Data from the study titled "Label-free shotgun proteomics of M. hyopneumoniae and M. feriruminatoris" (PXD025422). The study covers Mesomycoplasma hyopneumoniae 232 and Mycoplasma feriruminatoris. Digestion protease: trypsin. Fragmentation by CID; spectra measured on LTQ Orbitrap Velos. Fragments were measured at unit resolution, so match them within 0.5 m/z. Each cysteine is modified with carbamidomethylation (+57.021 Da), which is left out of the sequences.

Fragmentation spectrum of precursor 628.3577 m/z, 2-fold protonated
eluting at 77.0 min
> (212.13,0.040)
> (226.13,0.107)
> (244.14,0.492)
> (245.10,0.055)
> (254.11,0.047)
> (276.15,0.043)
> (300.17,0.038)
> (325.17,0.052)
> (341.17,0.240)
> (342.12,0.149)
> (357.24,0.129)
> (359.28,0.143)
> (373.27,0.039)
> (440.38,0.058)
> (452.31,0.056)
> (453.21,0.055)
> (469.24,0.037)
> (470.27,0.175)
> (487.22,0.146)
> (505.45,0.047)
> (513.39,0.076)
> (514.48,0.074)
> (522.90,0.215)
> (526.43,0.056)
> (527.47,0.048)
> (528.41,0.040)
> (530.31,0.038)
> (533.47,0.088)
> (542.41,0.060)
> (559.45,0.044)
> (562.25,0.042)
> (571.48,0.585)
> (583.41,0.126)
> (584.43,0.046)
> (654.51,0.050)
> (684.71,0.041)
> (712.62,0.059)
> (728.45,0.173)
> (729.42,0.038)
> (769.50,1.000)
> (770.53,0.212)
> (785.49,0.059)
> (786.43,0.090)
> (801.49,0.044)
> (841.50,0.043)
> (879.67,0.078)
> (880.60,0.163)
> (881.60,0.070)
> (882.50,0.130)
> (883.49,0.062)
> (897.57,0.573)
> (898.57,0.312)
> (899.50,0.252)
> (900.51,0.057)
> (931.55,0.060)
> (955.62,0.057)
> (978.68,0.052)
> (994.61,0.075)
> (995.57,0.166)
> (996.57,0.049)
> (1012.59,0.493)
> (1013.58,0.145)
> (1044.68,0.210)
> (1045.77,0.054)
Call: NPFQGEILIPK
Reliability: confident, 99%
Other possibilities: n/a
Monoisotopic mass: 1254.6972 Da
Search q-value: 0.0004
Observed mass: 1254.701 Da
Peak identities:
- 769.50: y7
- 571.48: y10^2+
- 897.57: y8
- 1012.59: b9
- 244.14: y2
- 898.57: y8 iso1
- 899.50: b8
- 341.17: b3-H2O
- 522.90: y9^2+
- 770.53: y7 iso1
- 1044.68: y9
- 470.27: b4-NH3 or y4
- 995.57: b9-NH3
- 880.60: y8-NH3
- 487.22: b4
- 1013.58: b9 iso1
- 359.28: b3
- 882.50: b8-NH3
- 357.24: y3
- 583.41: y5
- 226.13: y2-H2O
- 786.43: b7
- 994.61: b9-H2O
- 883.49: b8-NH3 iso1
- 712.62: y6
- 900.51: b8 iso1
- 452.31: y4-H2O
- 1045.77: y9 iso1
- 996.57: b9-NH3 iso1
- 584.43: y5 iso1
- 212.13: b2
- 469.24: b4-H2O